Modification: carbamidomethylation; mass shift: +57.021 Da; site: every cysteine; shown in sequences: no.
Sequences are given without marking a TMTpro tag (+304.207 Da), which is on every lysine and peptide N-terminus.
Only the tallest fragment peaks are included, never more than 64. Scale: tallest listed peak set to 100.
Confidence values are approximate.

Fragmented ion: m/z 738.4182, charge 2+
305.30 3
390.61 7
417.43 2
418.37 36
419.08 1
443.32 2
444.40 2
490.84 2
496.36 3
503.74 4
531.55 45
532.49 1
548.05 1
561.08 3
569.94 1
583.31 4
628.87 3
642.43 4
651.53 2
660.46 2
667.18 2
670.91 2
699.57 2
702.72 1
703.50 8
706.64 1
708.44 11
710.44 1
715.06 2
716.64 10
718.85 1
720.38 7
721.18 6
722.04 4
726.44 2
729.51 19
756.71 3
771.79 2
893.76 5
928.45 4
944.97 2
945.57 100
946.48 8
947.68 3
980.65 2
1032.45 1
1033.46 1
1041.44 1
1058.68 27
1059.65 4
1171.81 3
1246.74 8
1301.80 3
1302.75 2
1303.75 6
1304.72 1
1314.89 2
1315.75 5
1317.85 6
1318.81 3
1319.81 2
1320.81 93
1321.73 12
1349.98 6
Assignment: LIPQHSGTYR
Assignment confidence: 0.99
Not ruled out: n/a
Monoisotopic mass: 1474.8217 Da | Intensity explained: 54% | Backbone bonds with an ion: 6 of 9 | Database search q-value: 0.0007 | Protein match: Gamma-crystallin B (Crygb, P04344) | Position in protein: 81-90 | Organism: Mus musculus | Peptide ends: one end was not made by the enzyme | Order not shown by the fragments: P3-Q4, G7-Y9
Fragment assignments:
418.37	b1
496.36	y4
531.55	b2
532.49	b2 iso1
583.31	y5
703.50	y6-NH3
720.38	y6
729.51	precursor-H2O++
756.71	b4
893.76	b5
928.45	y8-NH3
945.57	y8
946.48	y8 iso1
980.65	b6
1058.68	y9
1059.65	y9 iso1
1301.80	b9
1302.75	b9 iso1

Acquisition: The sample was sourced from Mus musculus. Experimental condition: material: retina; mixed conditions: nine mouse strains at 4, 12 and 18 months, both sexes, plus pooled carrier channel. Proteolysis was carried out with trypsin. Precursors were fragmented using CID; instrument: Orbitrap Eclipse. Fragments were measured at unit resolution, so match them within 0.5 m/z.